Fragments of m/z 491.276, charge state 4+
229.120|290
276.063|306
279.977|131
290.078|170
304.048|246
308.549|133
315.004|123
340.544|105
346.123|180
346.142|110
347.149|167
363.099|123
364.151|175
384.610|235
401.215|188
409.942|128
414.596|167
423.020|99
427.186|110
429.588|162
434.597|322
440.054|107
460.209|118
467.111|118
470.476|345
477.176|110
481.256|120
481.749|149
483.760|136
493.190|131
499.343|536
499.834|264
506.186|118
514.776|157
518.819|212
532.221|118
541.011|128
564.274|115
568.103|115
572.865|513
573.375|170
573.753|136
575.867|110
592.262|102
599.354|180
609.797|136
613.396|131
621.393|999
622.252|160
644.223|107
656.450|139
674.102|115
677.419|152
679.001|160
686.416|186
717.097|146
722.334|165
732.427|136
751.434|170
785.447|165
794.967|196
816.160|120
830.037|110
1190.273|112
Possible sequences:
1) VEFSEEPFGVIVRRKLG: 90%
Mods: none | Molecular formula: C90H144N24O25 | Calculated mass: 1961.0734 Da | Intensity explained: 31% | Cleavages seen: 5 of 16 | Protein: Lysosomal alpha-glucosidase (Gaa, P70699) | Protein positions: 211-227 | Protein's organism: Mus musculus | Order not fixed by the main ion series: V1-E2, F3-E5, G9-G17
Labelled peaks:
229.120,b2
346.123,SEE internal
346.142,EFS-H2O internal
364.151,EFS internal
401.215,PFGV internal
414.596,y11+++
493.190,EFSE internal
499.343,y9++
572.865,y10++
592.262,b5
621.393,y11++
785.447,y14-NH3++

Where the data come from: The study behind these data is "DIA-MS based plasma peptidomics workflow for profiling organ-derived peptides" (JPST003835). Sample origin: Mus musculus. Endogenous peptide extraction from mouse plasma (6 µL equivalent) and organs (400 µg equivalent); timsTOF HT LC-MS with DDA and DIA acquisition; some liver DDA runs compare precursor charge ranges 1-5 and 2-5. Sample conditions: material: muscle; extract: endogenous peptide extract. Note that the peptides were measured with no protease digestion. The measurements were made on timsTOF HT.